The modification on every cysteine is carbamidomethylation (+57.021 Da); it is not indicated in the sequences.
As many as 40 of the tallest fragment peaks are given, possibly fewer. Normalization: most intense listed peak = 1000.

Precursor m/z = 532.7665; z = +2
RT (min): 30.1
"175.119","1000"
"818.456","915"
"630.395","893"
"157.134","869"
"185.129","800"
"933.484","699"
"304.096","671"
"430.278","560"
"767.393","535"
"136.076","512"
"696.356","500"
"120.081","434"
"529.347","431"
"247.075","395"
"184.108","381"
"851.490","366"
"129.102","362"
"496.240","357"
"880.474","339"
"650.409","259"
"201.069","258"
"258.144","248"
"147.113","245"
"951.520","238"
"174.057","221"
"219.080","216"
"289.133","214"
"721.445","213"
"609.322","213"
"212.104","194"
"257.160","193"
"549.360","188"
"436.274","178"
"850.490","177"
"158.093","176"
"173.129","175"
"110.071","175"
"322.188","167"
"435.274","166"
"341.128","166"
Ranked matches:
- MDGMTVGVVR (confident, 99%)
Modifications: none
Formula: C43H77N13O14S2
Explained intensity: 42%
Cleavages seen: 7 of 9
Neutral mass: 1063.518 Da
Order not fixed by the main ion series: G7-V9
Assigned peaks: y1-NH3 (158.093) | y1 (175.119) | a2 (219.080) | b2 (247.075) | y2-NH3 (257.160) | int(TVG) (258.144) | b3 (304.096) | y4 (430.278) | y5 (529.347) | y6 (630.395) | y8 (818.456) | y9 (933.484)

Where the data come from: The sample is from Homo sapiens. The sample: strain: primary bone marrow mesenchymal stem cells; material: extracellular vesicles from conditioned medium; treatment: 3D dynamic aggregate culture; medium: alpha-MEM with 10% EV-depleted fetal bovine serum; extract: PEG precipitation, S-trap digest, high pH reversed-phase fractionation. The peptides result from digestion with trypsin. What were the spectra measured on? Q Exactive HF.